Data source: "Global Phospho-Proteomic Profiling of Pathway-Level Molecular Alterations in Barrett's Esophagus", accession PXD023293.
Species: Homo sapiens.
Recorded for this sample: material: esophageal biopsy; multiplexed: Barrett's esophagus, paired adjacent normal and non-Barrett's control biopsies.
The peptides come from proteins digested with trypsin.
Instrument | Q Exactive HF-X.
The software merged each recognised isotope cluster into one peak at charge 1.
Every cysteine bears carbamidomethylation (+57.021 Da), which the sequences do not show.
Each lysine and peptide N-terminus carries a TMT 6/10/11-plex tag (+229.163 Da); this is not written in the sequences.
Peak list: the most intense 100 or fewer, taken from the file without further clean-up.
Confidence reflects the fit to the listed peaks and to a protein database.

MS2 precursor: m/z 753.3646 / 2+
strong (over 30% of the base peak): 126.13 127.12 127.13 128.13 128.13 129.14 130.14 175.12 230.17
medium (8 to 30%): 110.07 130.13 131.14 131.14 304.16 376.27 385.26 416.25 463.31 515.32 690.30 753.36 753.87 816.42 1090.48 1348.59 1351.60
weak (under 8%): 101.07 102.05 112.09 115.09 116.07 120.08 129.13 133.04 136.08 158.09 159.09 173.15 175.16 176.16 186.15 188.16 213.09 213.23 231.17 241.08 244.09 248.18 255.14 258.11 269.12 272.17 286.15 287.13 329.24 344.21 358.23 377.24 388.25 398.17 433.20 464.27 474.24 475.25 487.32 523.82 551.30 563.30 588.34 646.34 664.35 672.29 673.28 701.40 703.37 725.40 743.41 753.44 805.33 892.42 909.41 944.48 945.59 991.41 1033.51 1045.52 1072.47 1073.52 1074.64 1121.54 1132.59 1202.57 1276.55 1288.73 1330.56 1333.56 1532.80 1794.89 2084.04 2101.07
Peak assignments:
101.07: immonium Q
102.05: immonium E
112.09: immonium R-NH3
126.13: reporter
127.12: reporter
127.13: reporter
128.13: reporter
128.13: reporter
129.13: reporter
129.14: reporter
130.13: reporter
130.14: reporter
131.14: reporter
131.14: reporter
158.09: y1-NH3
159.09: immonium W
175.12: y1
230.17: cleaved tag
231.17: cleaved tag+i
286.15: y2-H2O
287.13: y2-NH3
304.16: y2
388.25: a1
416.25: b1
433.20: y3
487.32: a2
515.32: b2
672.29: y5-H2O
673.28: y5-NH3
690.30: y5
701.40: b3
753.36: precursor^2
753.87: precursor^2+i
805.33: y6
816.42: b4
944.48: b5
991.41: y7
1045.52: a6
1072.47: y8-H2O
1073.52: b6
1090.48: y8
1202.57: b7
Ranked matches:
1) WVWDQEEER - firm, 99%
Modified residues: only the fixed ones; Elemental formula: C65[13C]4H97N16[15N]O21; Intensity explained: 76%; Bond coverage: 8 of 8; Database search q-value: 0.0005; Species: Homo sapiens